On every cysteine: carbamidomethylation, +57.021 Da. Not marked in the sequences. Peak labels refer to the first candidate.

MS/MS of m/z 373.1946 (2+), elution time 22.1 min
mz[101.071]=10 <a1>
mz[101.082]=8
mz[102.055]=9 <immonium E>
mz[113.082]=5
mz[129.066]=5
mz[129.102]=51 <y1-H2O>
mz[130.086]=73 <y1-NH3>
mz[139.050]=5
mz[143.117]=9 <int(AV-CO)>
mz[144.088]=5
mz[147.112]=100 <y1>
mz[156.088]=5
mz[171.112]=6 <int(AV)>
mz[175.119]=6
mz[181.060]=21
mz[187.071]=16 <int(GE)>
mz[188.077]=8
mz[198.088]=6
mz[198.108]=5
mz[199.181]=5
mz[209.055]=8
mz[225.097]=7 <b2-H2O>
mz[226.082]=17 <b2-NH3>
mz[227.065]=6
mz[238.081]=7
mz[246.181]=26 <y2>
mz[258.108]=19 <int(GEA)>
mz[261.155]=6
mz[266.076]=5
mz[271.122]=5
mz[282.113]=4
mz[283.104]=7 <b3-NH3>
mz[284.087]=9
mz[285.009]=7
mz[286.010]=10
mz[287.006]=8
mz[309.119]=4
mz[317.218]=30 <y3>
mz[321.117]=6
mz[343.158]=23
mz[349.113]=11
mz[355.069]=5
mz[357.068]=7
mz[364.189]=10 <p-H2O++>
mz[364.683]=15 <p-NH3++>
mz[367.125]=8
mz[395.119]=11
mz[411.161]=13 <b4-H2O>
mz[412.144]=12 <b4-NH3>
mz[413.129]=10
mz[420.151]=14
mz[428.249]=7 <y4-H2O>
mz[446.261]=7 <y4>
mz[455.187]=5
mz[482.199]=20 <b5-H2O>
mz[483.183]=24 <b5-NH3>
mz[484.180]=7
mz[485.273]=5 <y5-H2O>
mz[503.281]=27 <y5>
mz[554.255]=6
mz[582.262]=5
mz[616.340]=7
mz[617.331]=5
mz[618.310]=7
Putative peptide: QNGEAVK - very high
Monoisotopic mass: 744.3766 Da
Bond coverage: 5 of 6
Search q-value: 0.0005
Species: Homo sapiens
Measured neutral mass: 744.375 Da

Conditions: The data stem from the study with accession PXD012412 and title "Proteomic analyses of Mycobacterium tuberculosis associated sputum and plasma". Species in the dataset: Mycobacterium tuberculosis and Homo sapiens. Sample details: material: blood plasma; extract: FASP tryptic digest. The proteins had been digested by trypsin. The peptide ions were fragmented by HCD; the mass spectrometer was Q Exactive.